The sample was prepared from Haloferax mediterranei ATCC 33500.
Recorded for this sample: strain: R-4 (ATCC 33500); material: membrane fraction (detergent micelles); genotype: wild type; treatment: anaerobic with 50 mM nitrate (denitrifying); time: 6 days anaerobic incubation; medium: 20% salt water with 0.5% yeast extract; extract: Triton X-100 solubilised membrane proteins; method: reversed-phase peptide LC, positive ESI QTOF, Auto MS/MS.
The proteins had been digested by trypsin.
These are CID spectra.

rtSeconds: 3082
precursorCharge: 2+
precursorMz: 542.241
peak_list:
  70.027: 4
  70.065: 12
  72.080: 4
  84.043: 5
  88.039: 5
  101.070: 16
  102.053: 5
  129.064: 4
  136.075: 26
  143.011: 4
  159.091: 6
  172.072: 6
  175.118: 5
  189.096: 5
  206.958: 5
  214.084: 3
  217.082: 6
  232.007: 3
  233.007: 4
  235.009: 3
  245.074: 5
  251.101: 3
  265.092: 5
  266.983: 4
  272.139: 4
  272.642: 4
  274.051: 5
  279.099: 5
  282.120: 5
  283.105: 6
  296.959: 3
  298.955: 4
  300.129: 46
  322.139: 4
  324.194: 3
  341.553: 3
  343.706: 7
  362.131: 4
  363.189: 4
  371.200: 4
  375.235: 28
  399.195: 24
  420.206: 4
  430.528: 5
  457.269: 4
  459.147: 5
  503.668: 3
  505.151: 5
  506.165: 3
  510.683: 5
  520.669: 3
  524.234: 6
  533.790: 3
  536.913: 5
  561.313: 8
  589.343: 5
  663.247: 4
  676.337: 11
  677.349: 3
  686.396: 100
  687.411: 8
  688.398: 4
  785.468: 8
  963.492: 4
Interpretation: EDYDWSIR
Conf.: 98%
Other candidates: none close
Theoretical neutral mass: 1082.4669 Da
Share of listed intensity explained: 24%
Protein's organism: Haloferax mediterranei
Neutral mass: 1082.467 Da
Annotation: {"E-H2O immonium": 84.043, "D immonium": 88.039, "a1": 102.053, "Y immonium": 136.075, "W immonium": 159.091, "y1": 175.118, "a2": 217.082, "b2": 245.074, "y4-NH3++": 272.642, "y3": 375.235, "y6++": 420.206, "b4-H2O": 505.151, "y4": 561.313, "y5": 676.337}